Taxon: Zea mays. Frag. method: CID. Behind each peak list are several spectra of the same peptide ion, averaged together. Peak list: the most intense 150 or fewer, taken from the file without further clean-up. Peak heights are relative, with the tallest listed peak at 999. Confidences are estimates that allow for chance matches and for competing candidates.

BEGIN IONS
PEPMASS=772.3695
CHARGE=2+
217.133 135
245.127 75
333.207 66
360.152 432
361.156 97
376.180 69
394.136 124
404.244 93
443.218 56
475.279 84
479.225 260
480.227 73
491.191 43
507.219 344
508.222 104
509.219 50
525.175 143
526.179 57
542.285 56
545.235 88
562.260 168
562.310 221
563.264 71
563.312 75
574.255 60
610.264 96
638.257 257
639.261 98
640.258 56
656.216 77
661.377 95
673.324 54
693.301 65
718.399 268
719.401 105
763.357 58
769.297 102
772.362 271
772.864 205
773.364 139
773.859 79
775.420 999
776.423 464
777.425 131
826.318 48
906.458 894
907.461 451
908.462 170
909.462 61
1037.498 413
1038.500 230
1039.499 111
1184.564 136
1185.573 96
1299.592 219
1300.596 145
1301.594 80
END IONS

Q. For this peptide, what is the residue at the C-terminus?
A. Lysine, written K.

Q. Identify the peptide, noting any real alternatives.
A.
* MIDFMMGGVSAAVSK | confident, 99%

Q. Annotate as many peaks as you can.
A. 217.133 a2; 245.127 b2; 333.207 y3; 360.152 b3; 361.156 b3 M+1; 376.180 internal-IDF; 394.136 internal-DFM; 404.244 y4; 475.279 y5; 479.225 a4; 480.227 a4 M+1; 507.219 b4; 508.222 b4 M+1; 509.219 b4 M+2; 525.175 internal-DFMM; 526.179 internal-DFMM M+1; 562.310 y6; 563.312 y6 M+1; 610.264 a5; 638.257 b5; 639.261 b5 M+1; 640.258 b5 M+2; 661.377 y7; 718.399 y8; 719.401 y8 M+1; 763.357 parent-H2O++; 769.297 b6; 772.362 parent++; 772.864 parent++ M+1; 773.364 parent++ M+2; 773.859 parent++ M+3; 775.420 y9; 776.423 y9 M+1; 777.425 y9 M+2; 826.318 b7; 906.458 y10; 907.461 y10 M+1; 908.462 y10 M+2; 909.462 y10 M+3; 1037.498 y11; 1038.500 y11 M+1; 1039.499 y11 M+2; 1184.564 y12; 1185.573 y12 M+1; 1299.592 y13; 1300.596 y13 M+1; 1301.594 y13 M+2

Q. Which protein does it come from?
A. ADP,ATP carrier protein 1, mitochondrial (ANT1, P04709), residues 88 to 102 (not unique: other genes encoding it, 1).

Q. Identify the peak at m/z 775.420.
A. At m/z 775.420 the ion is y9, which denotes the last 9 residues (GGVSAAVSK), charge 1+.

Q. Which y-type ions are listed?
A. y3, y4, y5, y6, y7, y8, y9, y10, y11, y12 and y13.

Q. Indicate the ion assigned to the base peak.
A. Assignment for m/z 775.420: y9, i.e. the last 9 residues (GGVSAAVSK), charge 1+.